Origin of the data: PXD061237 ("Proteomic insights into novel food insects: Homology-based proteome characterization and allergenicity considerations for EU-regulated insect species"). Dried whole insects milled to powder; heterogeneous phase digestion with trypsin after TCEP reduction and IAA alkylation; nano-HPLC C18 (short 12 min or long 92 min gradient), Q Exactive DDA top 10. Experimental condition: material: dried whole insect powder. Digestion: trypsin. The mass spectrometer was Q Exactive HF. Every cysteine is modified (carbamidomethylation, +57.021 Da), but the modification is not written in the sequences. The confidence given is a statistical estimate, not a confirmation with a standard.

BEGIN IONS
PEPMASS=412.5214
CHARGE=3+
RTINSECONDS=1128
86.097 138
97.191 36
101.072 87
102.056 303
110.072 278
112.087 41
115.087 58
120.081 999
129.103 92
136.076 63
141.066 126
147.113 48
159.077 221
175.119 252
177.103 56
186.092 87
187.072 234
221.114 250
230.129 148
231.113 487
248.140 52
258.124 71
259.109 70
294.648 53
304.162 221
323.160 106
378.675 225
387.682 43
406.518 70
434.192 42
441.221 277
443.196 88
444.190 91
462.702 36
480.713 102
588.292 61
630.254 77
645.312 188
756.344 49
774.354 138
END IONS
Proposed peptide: QFGEEGFHER (99%)
Elemental formula: C54H74N16O18
Calculated mass: 1234.5367 Da
Mass error: +4.6 ppm
Share of listed intensity explained: 77%
Observed mass: 1234.542 Da
Stretches of unproven order: Q1-F2, G3-E4
Ion assignments: 101.07 a1 | 102.06 immonium E | 110.07 immonium H | 112.09 immonium R-NH3 | 120.08 immonium F | 159.08 int(GE-CO) | 175.12 y1 | 187.07 int(GE) | 221.11 y3²⁺ | 248.14 a2 | 258.12 b2-H2O | 259.11 b2-NH3 | 294.65 y4²⁺ | 304.16 y2 | 323.16 y5²⁺ | 378.68 y6-H2O²⁺ | 387.68 y6²⁺ | 406.52 prec-H2O³⁺ | 441.22 y3 | 443.20 y7-H2O²⁺ | 444.19 b4-H2O | 480.71 y8²⁺ | 588.29 y4 | 630.25 b6-H2O | 645.31 y5 | 756.34 y6-H2O | 774.35 y6